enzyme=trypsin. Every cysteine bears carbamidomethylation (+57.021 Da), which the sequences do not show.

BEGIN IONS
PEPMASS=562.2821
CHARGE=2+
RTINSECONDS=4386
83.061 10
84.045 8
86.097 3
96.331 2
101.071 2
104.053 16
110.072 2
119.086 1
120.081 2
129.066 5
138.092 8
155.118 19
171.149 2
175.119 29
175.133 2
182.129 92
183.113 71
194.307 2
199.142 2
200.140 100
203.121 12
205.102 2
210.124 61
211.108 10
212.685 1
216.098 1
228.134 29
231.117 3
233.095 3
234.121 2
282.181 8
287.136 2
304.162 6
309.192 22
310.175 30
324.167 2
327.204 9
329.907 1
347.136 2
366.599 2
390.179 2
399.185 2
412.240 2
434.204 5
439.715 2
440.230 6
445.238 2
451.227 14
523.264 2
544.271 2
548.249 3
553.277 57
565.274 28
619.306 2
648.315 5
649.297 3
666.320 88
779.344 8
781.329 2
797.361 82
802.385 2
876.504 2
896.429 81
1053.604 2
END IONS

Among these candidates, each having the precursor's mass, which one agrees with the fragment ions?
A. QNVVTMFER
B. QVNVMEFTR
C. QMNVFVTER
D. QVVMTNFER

Result: D, QVVMTNFER. b and y ions with a match: 3 for A, 3 for B, 2 for C and 10 for D.

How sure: 99%
Labelled peaks: a2 = 200.140; y5 = 666.320; y6 = 797.361; y7 = 896.429; b2-H2O = 210.124; precursor-H2O++ = 553.277; b3-NH3 = 310.175; y1 = 175.119; b2 = 228.134; y4 = 565.274; b3-H2O = 309.192; immonium M = 104.053; y3 = 451.227; internal VM-CO = 203.121; b2-NH3 = 211.108; b3 = 327.204; immonium E-H2O = 84.045; y6-H2O = 779.344; b4-H2O = 440.230; y2 = 304.162; y3-NH3 = 434.204; y5-H2O = 648.315; internal MT = 233.095; y4-NH3 = 548.249; y5-NH3 = 649.297; internal VM = 231.117; internal MTN = 347.136; y6-H2O++ = 390.179; b7-H2O = 802.385; a1 = 101.071; internal VV-CO = 171.149; y6++ = 399.185; internal VV = 199.142; y7-H2O++ = 439.715; y2-NH3 = 287.136; immonium F = 120.081; internal MT-CO = 205.102; internal TN = 216.098